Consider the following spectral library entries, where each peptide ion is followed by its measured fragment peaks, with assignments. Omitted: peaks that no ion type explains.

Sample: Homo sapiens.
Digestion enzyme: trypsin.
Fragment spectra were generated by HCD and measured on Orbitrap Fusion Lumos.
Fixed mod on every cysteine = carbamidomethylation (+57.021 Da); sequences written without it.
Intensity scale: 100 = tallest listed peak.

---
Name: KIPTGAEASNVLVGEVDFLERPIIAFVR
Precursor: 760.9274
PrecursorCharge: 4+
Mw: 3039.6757
masses: [175.119,185.165,213.160,242.186,286.140,384.718,456.208,476.249,485.256,486.311,525.780,526.277,534.789,550.834,568.344,582.820,591.331,607.377,640.862,680.909,697.389,738.423,768.426,787.957,815.514,837.445,838.431,852.478,855.457,871.982,880.989,921.517,930.524,951.490,952.483,969.500,987.065,1036.594,1051.545,1068.569,1137.132,1164.625,1181.647]
heights: [3,3,2,3,2,1,2,3,4,3,2,2,11,1,1,1,4,2,1,12,2,9,3,12,3,2,1,13,3,2,100,1,67,2,3,24,37,3,3,24,1,2,10]
annotation: ["y1","internal VL-CO","internal VL","b2","internal VGE","b8^2","internal PTGAE","b10-H2O^2","b10^2","y8^2","b11-H2O^2","b11-NH3^2","b11^2","y9^2","b6","b12-NH3^2","b12^2","y10^2","b13^2","y11^2","b7","y12^2","b8","y13^2","y7","b9-H2O","b9-NH3","y14^2","b9","y15-H2O^2","y15^2","y16-H2O^2","y16^2","b10-H2O","b10-NH3","b10","y17^2","y18^2","b11-NH3","b11","y20^2","b12-NH3","b12"]
Probability: 0.99

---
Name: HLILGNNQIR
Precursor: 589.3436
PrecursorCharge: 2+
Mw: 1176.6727
masses: [110.071,143.118,171.114,175.119,223.155,251.151,346.225,364.236,477.319,580.339,644.343,701.370,814.456,910.510,927.540,1040.626]
heights: [33,3,3,9,45,59,21,15,4,4,3,24,46,3,100,32]
annotation: ["immonium H","internal LG-CO","internal LG","y1","a2","b2","b3-H2O","b3","b4","parent-H2O^2","y5","y6","y7","y8-NH3","y8","y9"]
Probability: 0.99